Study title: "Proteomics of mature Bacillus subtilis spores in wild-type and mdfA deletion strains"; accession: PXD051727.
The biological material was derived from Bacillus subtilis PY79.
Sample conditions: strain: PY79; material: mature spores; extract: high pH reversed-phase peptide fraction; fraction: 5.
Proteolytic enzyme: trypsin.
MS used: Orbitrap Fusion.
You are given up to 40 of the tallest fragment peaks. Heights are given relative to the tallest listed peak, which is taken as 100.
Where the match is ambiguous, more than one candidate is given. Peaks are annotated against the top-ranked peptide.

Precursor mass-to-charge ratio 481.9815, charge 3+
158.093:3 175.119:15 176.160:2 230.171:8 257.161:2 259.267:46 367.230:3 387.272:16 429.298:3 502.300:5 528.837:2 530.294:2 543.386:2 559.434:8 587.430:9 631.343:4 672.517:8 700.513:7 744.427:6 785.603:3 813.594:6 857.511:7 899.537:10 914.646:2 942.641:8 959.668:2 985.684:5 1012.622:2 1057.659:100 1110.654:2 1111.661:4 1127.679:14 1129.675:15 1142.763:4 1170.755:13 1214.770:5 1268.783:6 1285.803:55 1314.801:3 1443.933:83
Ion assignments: 1057.659 b5; 1443.933 parent; 387.272 y3; 175.119 y1; 1170.755 b6; 587.430 b1; 559.434 a1; 672.517 a2; 230.171 intact tag; 942.641 b4; 700.513 b2; 857.511 y7; 813.594 b3; 744.427 y6; 502.300 y4; 1142.763 a6; 631.343 y5; 785.603 a3; 158.093 y1-NH3; 257.161 y2-NH3; 914.646 a4
Suggested sequence: (+229.16)-K(+229.16)IIEDLVR
Match confidence: almost certain, 99%
Modifications: a TMT 6/10/11-plex tag on the N-terminus and a TMT 6/10/11-plex tag on K1
Precursor error: +0.0 ppm
Intensity explained: 63%
Species: Bacillus subtilis
Stretches of unproven order: none